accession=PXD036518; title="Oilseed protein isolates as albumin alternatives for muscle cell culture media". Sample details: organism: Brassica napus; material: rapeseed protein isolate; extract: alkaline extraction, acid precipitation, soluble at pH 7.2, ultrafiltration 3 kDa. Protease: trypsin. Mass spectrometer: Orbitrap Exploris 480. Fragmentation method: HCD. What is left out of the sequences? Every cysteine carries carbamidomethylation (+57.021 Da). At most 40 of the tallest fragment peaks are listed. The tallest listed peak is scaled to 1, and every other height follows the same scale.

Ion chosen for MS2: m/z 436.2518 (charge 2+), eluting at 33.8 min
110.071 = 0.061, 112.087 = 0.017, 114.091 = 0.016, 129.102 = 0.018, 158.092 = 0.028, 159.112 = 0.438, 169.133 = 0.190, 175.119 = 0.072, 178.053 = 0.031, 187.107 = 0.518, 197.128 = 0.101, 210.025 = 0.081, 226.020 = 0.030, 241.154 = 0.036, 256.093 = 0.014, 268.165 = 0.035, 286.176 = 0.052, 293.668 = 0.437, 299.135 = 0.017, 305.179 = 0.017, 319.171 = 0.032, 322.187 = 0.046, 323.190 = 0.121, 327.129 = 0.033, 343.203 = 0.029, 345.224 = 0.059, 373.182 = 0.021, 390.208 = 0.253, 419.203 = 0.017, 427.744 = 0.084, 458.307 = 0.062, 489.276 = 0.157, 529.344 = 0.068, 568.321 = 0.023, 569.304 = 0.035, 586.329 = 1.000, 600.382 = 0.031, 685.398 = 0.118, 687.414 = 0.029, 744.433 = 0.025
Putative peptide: SVVPVASGR
Confidence: very high
Share of listed intensity explained: 80%; Cleavages seen: 6 of 8; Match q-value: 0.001
Interpreted peaks:
ion	m/z
imm. R-NH3	112.087
y1-NH3	158.092
a2	159.112
int. VP-CO	169.133
y1	175.119
b2	187.107
int. VP	197.128
b3-H2O	268.165
b3	286.176
y6^2	293.668
y3	319.171
y7^2	343.203
y4-NH3	373.182
y4	390.208
y5	489.276
y6-H2O	568.321
y6-NH3	569.304
y6	586.329
y7	685.398